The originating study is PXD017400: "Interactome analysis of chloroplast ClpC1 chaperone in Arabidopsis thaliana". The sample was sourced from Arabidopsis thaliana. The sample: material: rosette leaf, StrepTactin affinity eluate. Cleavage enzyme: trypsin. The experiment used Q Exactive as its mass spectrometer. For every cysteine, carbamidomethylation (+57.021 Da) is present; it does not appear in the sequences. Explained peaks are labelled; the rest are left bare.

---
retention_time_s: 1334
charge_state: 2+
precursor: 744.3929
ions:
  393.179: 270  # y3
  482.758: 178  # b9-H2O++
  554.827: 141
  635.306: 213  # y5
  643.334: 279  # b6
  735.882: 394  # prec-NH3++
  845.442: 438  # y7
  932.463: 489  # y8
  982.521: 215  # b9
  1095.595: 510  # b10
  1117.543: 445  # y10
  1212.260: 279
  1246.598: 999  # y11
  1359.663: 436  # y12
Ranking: {"KLENASPLEIMDK": "high, 99%"}
PTMs: none
Molecular formula: C64H110N16O22S
Monoisotopic mass: 1486.7701 Da
Precursor mass error: +0.8 ppm
Matched intensity: 92%
Cleavages seen: 8 of 12
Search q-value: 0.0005
Order taken from the database: N4-A5, P7-L8, M11-K13